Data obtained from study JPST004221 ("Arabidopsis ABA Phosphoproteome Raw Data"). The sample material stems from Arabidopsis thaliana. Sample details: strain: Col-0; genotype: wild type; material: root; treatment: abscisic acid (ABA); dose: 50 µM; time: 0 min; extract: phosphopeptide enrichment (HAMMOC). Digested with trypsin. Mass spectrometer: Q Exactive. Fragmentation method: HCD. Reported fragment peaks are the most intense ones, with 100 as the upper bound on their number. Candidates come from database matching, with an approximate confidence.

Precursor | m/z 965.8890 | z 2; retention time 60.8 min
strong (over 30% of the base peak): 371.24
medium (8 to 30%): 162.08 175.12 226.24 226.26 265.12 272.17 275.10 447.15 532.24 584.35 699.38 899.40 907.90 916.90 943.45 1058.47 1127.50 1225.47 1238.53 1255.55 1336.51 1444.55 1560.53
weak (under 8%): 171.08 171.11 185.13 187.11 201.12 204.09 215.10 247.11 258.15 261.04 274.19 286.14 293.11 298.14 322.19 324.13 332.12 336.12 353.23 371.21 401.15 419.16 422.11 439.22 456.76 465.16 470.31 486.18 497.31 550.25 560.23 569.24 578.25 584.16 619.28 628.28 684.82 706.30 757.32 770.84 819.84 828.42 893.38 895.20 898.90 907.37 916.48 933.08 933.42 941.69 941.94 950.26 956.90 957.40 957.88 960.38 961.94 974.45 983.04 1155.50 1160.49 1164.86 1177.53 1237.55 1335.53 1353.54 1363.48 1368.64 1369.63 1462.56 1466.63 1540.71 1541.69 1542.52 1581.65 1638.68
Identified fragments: y1 = 175.12, y2 = 274.19, y3 = 371.24, y4 = 470.31, y5 = 584.35, y6 = 699.38, y7 = 828.42, y8 = 943.45, y9 = 1058.47, y10 = 1225.47, y11 = 1353.54, y12 = 1466.63, y13 = 1581.65, y14 = 1638.68, y14^2+ = 819.84, b2 = 293.11, b4 = 465.16, b5 = 578.25, b6 = 706.30, b13 = 1560.53, y3-18 = 353.23, y10-98 = 1127.50, y11-98 = 1255.55, y11-18 = 1335.53, y11-17 = 1336.51, y11-98^2+ = 628.28, y12-98 = 1368.64, y12-98^2+ = 684.82, y14-98^2+ = 770.84, b2-18 = 275.10, b3-18 = 332.12, b4-18 = 447.15, b5-18 = 560.23, b12-98 = 1363.48, b13-98 = 1462.56, b13-18 = 1542.52, a2 = 265.12, a5 = 550.25, precursor-98^2+ = 916.90, int(GDI) = 286.14, int(YGD) = 336.12
Candidate peptides: {"EYGDIQS[Phospho]DDEDNVPVR": "99%"}
Precursor mass error: +0.3 ppm; Matched intensity: 56%; Bonds covered: 14 of 15; Neutral mass: 1929.763 Da; Cleavage: one end was not made by the enzyme